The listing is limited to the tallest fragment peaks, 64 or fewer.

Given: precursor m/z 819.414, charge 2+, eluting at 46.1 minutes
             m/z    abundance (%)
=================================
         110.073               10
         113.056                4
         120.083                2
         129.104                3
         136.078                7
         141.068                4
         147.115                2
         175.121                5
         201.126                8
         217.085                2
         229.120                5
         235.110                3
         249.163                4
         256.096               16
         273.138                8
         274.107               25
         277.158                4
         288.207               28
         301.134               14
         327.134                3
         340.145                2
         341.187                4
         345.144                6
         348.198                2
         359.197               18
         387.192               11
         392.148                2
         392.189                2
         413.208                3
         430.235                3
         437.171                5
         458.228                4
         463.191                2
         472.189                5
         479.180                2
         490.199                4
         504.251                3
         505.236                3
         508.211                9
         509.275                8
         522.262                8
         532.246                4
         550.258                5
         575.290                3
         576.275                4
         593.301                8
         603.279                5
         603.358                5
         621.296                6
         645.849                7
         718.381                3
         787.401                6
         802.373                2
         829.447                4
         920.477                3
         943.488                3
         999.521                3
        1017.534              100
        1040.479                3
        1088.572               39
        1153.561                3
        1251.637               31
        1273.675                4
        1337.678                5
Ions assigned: y1 at 175.121, y2 at 288.207, y5 at 603.358, y6 at 718.381, y8 at 920.477, y9 at 1017.534, y9^2 at 509.275, y10 at 1088.572, y11 at 1251.637, b3 at 274.107, b4 at 387.192, b5 at 550.258, b6 at 621.296, y9-H2O at 999.521, b2-H2O at 141.068, b3-H2O at 256.096, b5-H2O at 532.246, b6-H2O at 603.279, a4 at 359.197, a5 at 522.262, a6 at 593.301, internal-TV at 201.126, internal-TD at 217.085, internal-DI at 229.120, internal-YA at 235.110, internal-IY-CO at 249.163, internal-IY at 277.158, internal-IYA at 348.198, internal-DIY at 392.189, imm(Y) at 136.078
Rank 1: GTDIYAPTTDTVDLR
Match confidence: 0.99
Other contenders: -
Molecular formula: C70H112N18O27
Share of listed intensity explained: 71%
Cleavages seen: 9 of 14
Neutral mass: 1636.813 Da

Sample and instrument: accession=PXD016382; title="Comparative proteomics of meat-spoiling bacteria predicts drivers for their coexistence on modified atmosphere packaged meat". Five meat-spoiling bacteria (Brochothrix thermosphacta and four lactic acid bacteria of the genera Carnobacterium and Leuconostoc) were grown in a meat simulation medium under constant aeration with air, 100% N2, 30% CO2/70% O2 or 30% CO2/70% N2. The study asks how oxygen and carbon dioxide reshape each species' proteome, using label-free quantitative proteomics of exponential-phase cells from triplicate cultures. Conditions of this sample: material: bacterial cells; medium: meat simulation medium; time: exponential growth phase. The peptides come from proteins digested with trypsin. Spectra were acquired by HCD fragmentation; the instrument was Q Exactive HF-X.